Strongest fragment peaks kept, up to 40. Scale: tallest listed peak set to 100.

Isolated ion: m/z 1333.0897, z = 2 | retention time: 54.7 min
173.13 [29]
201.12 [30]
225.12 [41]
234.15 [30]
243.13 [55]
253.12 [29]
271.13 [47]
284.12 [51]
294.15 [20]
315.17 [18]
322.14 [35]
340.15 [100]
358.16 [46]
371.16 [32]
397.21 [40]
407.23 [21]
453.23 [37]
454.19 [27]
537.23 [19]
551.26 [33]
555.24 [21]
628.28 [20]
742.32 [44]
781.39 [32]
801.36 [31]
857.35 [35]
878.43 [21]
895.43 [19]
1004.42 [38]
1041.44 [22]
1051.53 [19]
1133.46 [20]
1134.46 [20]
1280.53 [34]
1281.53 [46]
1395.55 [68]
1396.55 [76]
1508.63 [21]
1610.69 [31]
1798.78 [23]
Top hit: (ac)-EVSLNPGESTTIDFEFDNC(cam)AYSK
Certainty: 0.90
Mods: acetylation on the N-terminus and carbamidomethylation on C19
Precursor error: +4.2 ppm
Cleavages seen: 12 of 22
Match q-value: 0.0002
Neutral mass: 2664.165 Da
Order not shown by the fragments: E1-V2, L4-T11, C19-A20, S22-K23
Annotation: 234.15 y2, 397.21 y3, 628.28 y5, 742.32 y6, 857.35 y7, 1004.42 y8, 1133.46 y9, 1280.53 y10, 1395.55 y11, 1508.63 y12, 271.13 b2, 358.16 b3, 253.12 b2-H2O, 340.15 b3-H2O, 453.23 b4-H2O, 243.13 a2, 173.13 internal-SL-CO, 201.12 internal-SL, 284.12 internal-PGE, 315.17 internal-SLN, 322.14 internal-AYS, 371.16 internal-PGES, 1134.46 y9 isotope, 1281.53 y10 isotope, 1396.55 y11 isotope

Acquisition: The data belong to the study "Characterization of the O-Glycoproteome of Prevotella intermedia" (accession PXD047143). Sample origin: Prevotella intermedia ATCC 25611 = DSM 20706. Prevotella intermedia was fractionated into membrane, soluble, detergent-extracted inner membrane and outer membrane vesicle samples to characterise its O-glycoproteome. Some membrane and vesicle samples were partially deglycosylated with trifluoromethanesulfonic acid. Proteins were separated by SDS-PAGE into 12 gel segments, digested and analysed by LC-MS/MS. Proteins were digested with trypsin. The instrument in this experiment was Orbitrap Fusion Lumos.